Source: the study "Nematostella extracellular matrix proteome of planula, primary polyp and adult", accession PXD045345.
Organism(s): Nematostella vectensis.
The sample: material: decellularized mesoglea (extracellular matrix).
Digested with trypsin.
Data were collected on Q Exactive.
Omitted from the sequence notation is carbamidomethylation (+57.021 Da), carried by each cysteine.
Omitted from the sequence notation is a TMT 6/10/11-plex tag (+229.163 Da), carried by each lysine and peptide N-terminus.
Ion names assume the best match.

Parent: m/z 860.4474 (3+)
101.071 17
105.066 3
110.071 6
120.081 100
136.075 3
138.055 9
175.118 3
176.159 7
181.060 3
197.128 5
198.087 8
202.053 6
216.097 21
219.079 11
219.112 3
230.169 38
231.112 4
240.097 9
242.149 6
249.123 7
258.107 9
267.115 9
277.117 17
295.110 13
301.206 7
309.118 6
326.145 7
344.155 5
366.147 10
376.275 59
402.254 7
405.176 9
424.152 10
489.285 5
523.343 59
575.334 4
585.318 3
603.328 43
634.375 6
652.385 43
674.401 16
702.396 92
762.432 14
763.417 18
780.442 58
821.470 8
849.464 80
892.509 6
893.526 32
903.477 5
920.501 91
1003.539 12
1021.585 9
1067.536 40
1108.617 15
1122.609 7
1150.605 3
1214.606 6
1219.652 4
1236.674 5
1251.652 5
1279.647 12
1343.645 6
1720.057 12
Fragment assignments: 376.28 y1 +K, 523.34 y2 +F, 652.39 y3 +E, 780.44 y4 +Q, 893.53 y5 +I, 1021.59 y6 +Q, 301.21 b1 +A, 402.25 b2 +T, 489.29 b3 +S, 603.33 b4 +N, 702.40 b5 +V, 849.46 b6 +F, 920.50 b7 +A, 1067.54 b8 +M(+15.99), 1214.61 b9 +F, 634.38 y3-H2O, 762.43 y4-H2O, 763.42 y4-NH3, 585.32 b4-H2O, 903.48 b7-NH3, 1003.54 b8-CH4SO, 1150.61 b9-CH4SO, 575.33 a4, 674.40 a5, 821.47 a6, 892.51 a7, 219.08 internal AM(+15.99), 219.11 internal FA, 240.10 internal QE-H2O, 242.15 internal QI, 249.12 internal EF-CO, 258.11 internal QE, 267.12 internal M(+15.99)F-CO, 277.12 internal EF, 295.11 internal M(+15.99)F, 366.15 internal FAM(+15.99), 405.18 internal QEF, 101.07 immonium Q, 120.08 immonium F, 230.17 tag ion
Candidate sequences:
1) ATSNVFAM(+15.99)FDQTQIQEFK | 99%
Modified residues: oxidation on M8
Chemical formula: C110[13C]8H181N25[15N]2O35S
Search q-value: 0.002